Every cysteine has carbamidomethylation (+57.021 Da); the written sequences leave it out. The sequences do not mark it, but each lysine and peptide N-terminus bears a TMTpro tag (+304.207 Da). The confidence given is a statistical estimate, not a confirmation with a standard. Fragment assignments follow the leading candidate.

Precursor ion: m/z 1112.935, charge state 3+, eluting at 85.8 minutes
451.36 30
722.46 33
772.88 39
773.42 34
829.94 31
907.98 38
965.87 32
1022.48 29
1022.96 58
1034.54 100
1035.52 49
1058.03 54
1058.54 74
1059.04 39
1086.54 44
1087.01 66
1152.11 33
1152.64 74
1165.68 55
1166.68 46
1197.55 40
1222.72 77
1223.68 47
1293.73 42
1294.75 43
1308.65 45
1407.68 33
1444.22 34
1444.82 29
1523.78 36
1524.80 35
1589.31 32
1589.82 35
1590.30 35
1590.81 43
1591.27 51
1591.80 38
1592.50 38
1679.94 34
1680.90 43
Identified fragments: 451.36 (y1); 722.46 (y4); 1165.68 (y8); 1222.72 (y9); 1293.73 (y10); 1523.78 (y12); 1679.94 (y14); 965.87 (y16++); 1152.11 (y19++); 1034.54 (b7); 1197.55 (b8); 1294.75 (b9); 1407.68 (b10); 772.88 (b11++); 907.98 (b14++); 1022.96 (b16++); 1058.54 (b17++); 1087.01 (b18++); 1308.65 (b22++); 1444.22 (b25++); 1035.52 (b7 M+1); 1166.68 (y8 M+1); 1223.68 (y9 M+1); 1524.80 (y12 M+1); 1680.90 (y14 M+1)
Top candidate: QLAAACDYPLHLGVTEAGPAFQGTIK
Certainty: high, 90%
Could also be: none in contention
Modifications: only the fixed ones
Intensity explained: 66%
Bonds covered: 12 of 25
Protein's organism: Streptomyces formicae
Order taken from the database: Q1-D7, G13-V14, T15-E16, P19-Q22, G23-I25

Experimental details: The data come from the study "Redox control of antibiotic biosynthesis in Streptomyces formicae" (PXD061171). The biological material was derived from Streptomyces formicae. Recorded for this sample: material: whole-cell biomass; medium: SFM agar; time: 5 days growth. The digesting enzyme was trypsin. Note that the data were acquired on Orbitrap Eclipse with CID fragmentation. Expect fragment mass errors of up to 0.5 m/z.